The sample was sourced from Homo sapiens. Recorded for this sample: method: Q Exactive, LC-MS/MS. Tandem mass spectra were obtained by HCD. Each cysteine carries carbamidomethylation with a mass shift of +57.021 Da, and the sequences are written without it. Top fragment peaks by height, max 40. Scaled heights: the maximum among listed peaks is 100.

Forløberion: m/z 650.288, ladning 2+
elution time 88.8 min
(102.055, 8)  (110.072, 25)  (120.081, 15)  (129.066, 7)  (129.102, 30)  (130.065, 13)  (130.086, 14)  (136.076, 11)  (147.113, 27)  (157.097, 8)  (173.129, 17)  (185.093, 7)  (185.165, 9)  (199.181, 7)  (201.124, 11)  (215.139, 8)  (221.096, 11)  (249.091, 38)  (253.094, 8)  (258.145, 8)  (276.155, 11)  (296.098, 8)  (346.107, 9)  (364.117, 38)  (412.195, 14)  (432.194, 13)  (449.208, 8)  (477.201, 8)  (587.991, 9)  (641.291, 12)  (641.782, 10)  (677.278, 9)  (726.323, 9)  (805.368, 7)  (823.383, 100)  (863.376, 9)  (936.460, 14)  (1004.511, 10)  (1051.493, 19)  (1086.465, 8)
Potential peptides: {"M[+15.9949]TDLPSSFEEK": "high"}
PTMs: oxidation on M1 | Molecular formula: C55H86N12O22S | Calculated mass: 1298.5700 Da | Explained intensity: 70% | Protein match: Sterol carrier protein 2 (SCP2, P22307) | Position in protein: 260-270 | Organism: Homo sapiens | Measured neutral mass: 1298.561 Da | Order not fixed by the main ion series: M1-T2, S6-E9
Peak assignments: imm(E) = 102.055, imm(F) = 120.081, y1-H2O = 129.102, y1-NH3 = 130.086, y1 = 147.113, b2-CH4SO = 185.093, a2 = 221.096, b2 = 249.091, y2-H2O = 258.145, y2 = 276.155, b3-H2O = 346.107, b3 = 364.117, y7^2 = 412.195, a4 = 449.208, b4 = 477.201, prec-H2O^2 = 641.291, prec-NH3^2 = 641.782, internal PSSFEE = 677.278, y6 = 726.323, y7-H2O = 805.368, y7 = 823.383, y8 = 936.460, y9 = 1051.493